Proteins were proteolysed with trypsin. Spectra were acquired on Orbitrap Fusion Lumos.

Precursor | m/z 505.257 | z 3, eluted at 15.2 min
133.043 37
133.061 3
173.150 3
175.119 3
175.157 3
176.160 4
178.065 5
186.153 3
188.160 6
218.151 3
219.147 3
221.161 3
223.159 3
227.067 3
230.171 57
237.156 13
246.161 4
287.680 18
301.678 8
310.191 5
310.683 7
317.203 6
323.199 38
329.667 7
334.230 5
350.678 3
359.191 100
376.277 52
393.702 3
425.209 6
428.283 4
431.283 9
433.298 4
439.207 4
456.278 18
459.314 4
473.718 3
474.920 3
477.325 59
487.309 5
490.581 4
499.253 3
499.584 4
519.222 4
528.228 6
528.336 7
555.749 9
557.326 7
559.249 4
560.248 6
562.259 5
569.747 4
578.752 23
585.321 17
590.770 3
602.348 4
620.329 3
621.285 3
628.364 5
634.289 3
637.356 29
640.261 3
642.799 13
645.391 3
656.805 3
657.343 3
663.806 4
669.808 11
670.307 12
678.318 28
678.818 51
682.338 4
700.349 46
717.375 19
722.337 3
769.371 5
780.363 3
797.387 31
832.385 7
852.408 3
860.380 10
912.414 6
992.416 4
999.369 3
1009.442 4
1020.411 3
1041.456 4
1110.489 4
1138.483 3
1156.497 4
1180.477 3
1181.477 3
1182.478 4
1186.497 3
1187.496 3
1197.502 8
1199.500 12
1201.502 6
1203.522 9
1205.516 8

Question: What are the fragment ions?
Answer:
y1: 376.277
y2: 477.325
y3: 637.356
y4: 797.387
y5: 912.414
y6: 1041.456
b1: 317.203
b2^2+: 237.156
b3: 602.348
b3^2+: 301.678
b4: 717.375
b4^2+: 359.191
b5^2+: 439.207
b6^2+: 519.222
b7: 1138.483
b7^2+: 569.747
y2-H2O: 459.314
y3-NH3: 620.329
y4-NH3: 780.363
y7-NH3^2+: 590.770
b2-NH3: 456.278
b3-NH3: 585.321
b4-NH3: 700.349
b4-NH3^2+: 350.678
b5-NH3: 860.380
b6-NH3: 1020.411
a7: 1110.489
precursor-H2O^3+: 499.253
precursor-NH3^3+: 499.584
immonium C(cam): 133.043
intact tag: 230.171

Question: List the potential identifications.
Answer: [TMT6plex]-SREDC[Carbamidomethyl]C[Carbamidomethyl]TK[TMT6plex]
Confidence: 99%

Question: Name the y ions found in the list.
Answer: y1, y2, y3, y4, y5 and y6.